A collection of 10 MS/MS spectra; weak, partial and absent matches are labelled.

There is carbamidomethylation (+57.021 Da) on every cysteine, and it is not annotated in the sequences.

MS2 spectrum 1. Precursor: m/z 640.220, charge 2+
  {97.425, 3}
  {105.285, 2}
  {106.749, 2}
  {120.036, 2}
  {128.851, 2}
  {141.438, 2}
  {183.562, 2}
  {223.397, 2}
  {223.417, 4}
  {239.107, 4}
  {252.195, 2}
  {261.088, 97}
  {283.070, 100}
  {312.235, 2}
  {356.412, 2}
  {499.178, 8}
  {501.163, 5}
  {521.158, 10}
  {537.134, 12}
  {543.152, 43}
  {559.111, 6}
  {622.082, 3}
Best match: unidentified

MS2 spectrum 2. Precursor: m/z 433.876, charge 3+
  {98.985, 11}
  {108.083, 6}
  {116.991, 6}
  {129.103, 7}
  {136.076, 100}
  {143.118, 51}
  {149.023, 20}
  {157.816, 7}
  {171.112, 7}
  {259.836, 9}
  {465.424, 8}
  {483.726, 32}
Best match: GLYPDMYRER (50%)
Fragment assignments: 136.08 immonium Y; 143.12 a(2); 171.11 b(2); 483.73 y(7)++

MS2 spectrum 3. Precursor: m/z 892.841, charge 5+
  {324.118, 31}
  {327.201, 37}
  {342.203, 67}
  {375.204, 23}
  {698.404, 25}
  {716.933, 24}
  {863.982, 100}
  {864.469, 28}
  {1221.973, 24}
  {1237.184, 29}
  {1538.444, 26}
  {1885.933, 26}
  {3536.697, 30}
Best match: VLEVTGVDMIDESEVLTPADEERHIWKWDFTTPFVNGGK (60%)
Fragment assignments: 342.20 b(3); 375.20 y(4); 698.40 b(7)

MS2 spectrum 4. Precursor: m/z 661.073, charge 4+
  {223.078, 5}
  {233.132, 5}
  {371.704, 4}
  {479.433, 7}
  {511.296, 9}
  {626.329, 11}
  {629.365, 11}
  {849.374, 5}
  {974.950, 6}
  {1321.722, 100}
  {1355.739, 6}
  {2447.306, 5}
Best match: ALDEKHGVEAERGTIYDMDGIGHK (60%)
Fragment assignments: 511.30 y(5); 626.33 y(6)

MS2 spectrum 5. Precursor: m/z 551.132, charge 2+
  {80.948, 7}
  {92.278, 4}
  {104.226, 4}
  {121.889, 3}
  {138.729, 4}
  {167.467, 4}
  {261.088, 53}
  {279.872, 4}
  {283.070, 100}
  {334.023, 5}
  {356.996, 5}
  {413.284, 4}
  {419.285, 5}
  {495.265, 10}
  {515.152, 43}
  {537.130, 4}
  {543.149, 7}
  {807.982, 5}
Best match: no peptide assigned

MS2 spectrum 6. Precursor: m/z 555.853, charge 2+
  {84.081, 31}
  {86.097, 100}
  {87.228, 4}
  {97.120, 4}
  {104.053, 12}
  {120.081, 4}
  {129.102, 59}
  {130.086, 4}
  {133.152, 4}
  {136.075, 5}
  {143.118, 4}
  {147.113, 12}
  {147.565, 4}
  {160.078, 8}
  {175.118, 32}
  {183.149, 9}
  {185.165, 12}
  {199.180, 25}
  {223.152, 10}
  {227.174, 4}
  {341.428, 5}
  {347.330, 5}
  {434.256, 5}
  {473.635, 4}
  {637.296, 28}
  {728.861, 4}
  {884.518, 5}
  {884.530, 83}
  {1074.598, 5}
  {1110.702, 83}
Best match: no peptide assigned

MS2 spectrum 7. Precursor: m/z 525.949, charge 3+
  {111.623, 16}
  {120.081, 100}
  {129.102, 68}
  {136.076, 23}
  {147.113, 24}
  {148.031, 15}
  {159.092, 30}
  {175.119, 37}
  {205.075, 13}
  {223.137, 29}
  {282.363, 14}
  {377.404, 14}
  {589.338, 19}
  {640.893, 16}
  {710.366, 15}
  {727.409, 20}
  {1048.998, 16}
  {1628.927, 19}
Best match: none found

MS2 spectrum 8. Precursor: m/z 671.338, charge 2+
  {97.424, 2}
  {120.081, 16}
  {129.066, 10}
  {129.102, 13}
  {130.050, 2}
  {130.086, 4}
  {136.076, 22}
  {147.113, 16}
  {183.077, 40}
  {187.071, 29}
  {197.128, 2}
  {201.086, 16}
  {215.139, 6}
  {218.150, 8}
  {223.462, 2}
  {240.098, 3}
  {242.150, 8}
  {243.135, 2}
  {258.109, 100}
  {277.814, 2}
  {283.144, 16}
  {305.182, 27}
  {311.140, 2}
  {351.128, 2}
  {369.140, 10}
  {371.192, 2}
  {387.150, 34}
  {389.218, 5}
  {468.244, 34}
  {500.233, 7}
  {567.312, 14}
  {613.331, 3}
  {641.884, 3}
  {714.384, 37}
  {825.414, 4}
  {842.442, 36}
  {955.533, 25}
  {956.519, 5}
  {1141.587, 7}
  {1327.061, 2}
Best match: AENAGERMKHAK (80%)
Fragment assignments: 129.10 y(1)-H2O; 130.09 y(1)-NH3; 147.11 y(1); 183.08 b(2)-H2O; 201.09 b(2); 218.15 y(2); 369.14 b(4)-NH3; 956.52 y(8); 1141.59 y(10)

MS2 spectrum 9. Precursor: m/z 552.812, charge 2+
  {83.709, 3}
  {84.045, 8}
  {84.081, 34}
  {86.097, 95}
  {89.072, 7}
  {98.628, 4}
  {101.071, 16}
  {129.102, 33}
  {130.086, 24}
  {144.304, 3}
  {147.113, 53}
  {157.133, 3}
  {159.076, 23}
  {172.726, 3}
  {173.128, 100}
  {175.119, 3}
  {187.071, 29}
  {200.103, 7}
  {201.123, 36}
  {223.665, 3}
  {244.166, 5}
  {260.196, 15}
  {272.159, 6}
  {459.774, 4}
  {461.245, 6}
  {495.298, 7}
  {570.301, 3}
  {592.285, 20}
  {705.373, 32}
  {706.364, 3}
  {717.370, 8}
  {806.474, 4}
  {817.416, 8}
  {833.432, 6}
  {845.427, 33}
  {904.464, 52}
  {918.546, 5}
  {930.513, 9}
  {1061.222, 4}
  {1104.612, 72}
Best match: DALNRFQIK (90%)
Explained intensity: 59%
Fragment assignments: 84.05 immonium Q-NH3; 84.08 immonium K-NH3; 86.10 immonium L/I; 101.07 immonium Q; 129.10 y(1)-H2O; 130.09 y(1)-NH3; 147.11 y(1); 159.08 a(2); 187.07 b(2); 260.20 y(2); 272.16 a(3); 459.77 y(7)++; 495.30 y(8)++; 570.30 b(5); 717.37 b(6); 845.43 b(7); 918.55 y(7); 1104.61 parent

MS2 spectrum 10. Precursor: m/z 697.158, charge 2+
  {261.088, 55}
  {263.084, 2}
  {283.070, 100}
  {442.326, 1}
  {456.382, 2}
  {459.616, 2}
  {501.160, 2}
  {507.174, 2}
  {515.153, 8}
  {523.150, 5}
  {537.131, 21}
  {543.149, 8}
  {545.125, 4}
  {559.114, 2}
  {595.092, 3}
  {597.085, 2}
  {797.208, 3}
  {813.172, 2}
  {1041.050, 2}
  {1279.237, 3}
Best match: no reliable match

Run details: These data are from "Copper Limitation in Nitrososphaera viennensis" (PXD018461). The sample derives from Nitrososphaera viennensis EN76. The protease here was trypsin. Analysis was carried out on Q Exactive Plus. Multiply charged fragments may be listed at their singly charged m/z, since the data were charge-deconvoluted.